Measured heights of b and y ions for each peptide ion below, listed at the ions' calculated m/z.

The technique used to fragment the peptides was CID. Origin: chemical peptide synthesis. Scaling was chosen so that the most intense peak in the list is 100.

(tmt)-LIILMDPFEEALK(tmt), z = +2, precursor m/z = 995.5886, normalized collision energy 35
343.2543 12 b(1) / 376.2757 14 y(1) / 456.3383 19 b(2) / 489.3598 5 y(2) /
560.3969 7 y(3) / 569.4224 24 b(3) / 654.8390 2 y(9)++ / 682.5065 25 b(4) /
689.4395 7 y(4) / 813.5469 17 b(5) / 818.4821 2 y(5) / 928.5739 97 b(6) /
965.5505 9 y(6) / 1062.6033 100 y(7) / 1172.6951 2 b(8) / 1177.6302 20 y(8) /
1301.7377 3 b(9) / 1308.6707 20 y(9) / 1421.7548 18 y(10) / 1430.7803 3 b(10) /
1501.8174 3 b(11) / 1534.8389 16 y(11) / 1614.9015 11 b(12) / 1647.9229 5 y(12)

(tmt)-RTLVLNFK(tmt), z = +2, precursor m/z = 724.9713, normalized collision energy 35
350.2394 18 b(4)++ / 376.2757 65 y(1) / 386.2713 35 b(1) / 406.7814 2 b(5)++ /
425.2734 2 y(5)++ / 463.8029 5 b(6)++ / 487.3190 4 b(2) / 523.3442 48 y(2) /
532.3393 8 y(7)++ / 537.3371 6 b(7)++ / 600.4031 14 b(3) / 637.3871 100 y(3) /
699.4715 30 b(4) / 750.4711 70 y(4) / 812.5555 23 b(5) / 849.5396 33 y(5) /
926.5984 32 b(6) / 962.6236 39 y(6) / 1063.6713 92 y(7) / 1073.6669 31 b(7)

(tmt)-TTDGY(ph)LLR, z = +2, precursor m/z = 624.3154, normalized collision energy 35
175.1190 2 y(1) / 288.2030 3 y(2) / 331.2179 7 b(1) / 401.2871 3 y(3) /
432.2656 12 b(2) / 459.2101 1 y(7)++ / 547.2925 91 b(3) / 604.3140 7 b(4) /
644.3167 2 y(4) / 701.3382 100 y(5) / 816.3652 17 y(6) / 847.3436 7 b(5) /
917.4128 9 y(7) / 960.4277 12 b(6) / 1073.5117 19 b(7)

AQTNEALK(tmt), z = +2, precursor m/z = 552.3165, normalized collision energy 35
200.1030 9 b(2) / 301.1506 8 b(3) / 345.2234 2 y(4)++ / 376.2757 100 y(1) /
402.2448 4 y(5)++ / 415.1936 3 b(4) / 452.7687 29 y(6)++ / 489.3598 54 y(2) /
516.7980 11 y(7)++ / 544.2361 82 b(5) / 560.3969 34 y(3) / 615.2733 17 b(6) /
689.4395 7 y(4) / 728.3574 55 b(7) / 803.4824 13 y(5) / 904.5301 22 y(6)

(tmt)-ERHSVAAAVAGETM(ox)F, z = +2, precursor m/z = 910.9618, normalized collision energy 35
490.7774 11 b(7)++ / 515.3139 11 b(2) / 526.2960 44 b(8)++ / 575.8301 44 b(9)++ /
600.2334 11 y(5) / 611.3487 56 b(10)++ / 639.8594 22 b(11)++ / 652.3728 22 b(3) /
653.8085 11 y(13)++ / 671.2705 22 y(6) / 704.3807 67 b(12)++ / 739.4048 11 b(4) /
754.9046 56 b(13)++ / 828.4223 100 b(14)++ / 838.4733 33 b(5) / 980.5475 33 b(7) /
1051.5846 33 b(8) / 1150.6531 78 b(9) / 1221.6902 44 b(10) / 1407.7542 22 b(12)

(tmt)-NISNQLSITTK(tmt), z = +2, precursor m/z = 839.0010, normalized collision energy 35
344.2131 67 b(1) / 376.2757 53 y(1) / 457.2972 57 b(2) / 477.3234 47 y(2) /
510.3185 3 y(7)++ / 544.3292 30 b(3) / 578.3711 100 y(3) / 658.3721 37 b(4) /
667.3981 7 y(10)++ / 691.4551 37 y(4) / 778.4872 87 y(5) / 786.4307 73 b(5) /
891.5712 53 y(6) / 899.5148 63 b(6) / 986.5468 47 b(7) / 1019.6298 23 y(7) /
1099.6309 27 b(8) / 1133.6727 30 y(8) / 1200.6786 27 b(9) / 1220.7048 90 y(9) /
1301.7262 10 b(10) / 1333.7888 30 y(10)

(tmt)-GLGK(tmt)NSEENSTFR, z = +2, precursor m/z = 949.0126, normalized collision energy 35
322.1874 7 y(2) / 377.1799 11 y(6)++ / 400.2757 7 b(2) / 423.2350 7 y(3) /
457.2972 7 b(3) / 485.2173 11 y(8)++ / 508.3187 30 b(6)++ / 510.2671 19 y(4) /
624.3100 93 y(5) / 637.3613 30 b(8)++ / 694.3827 41 b(9)++ / 720.8677 41 y(10)++ /
737.8987 63 b(10)++ / 749.3784 26 y(11)++ / 753.3526 100 y(6) / 788.4225 52 b(11)++ /
805.9204 59 y(12)++ / 814.5551 19 b(4) / 861.9568 100 b(12)++ / 882.3952 48 y(7) /
928.5980 33 b(5) / 969.4272 41 y(8) / 1083.4701 41 y(9) / 1144.6726 67 b(7) /
1273.7152 59 b(8) / 1387.7582 19 b(9) / 1497.7495 33 y(11) / 1575.8379 7 b(11) /
1610.8336 7 y(12) / 1722.9062 44 b(12)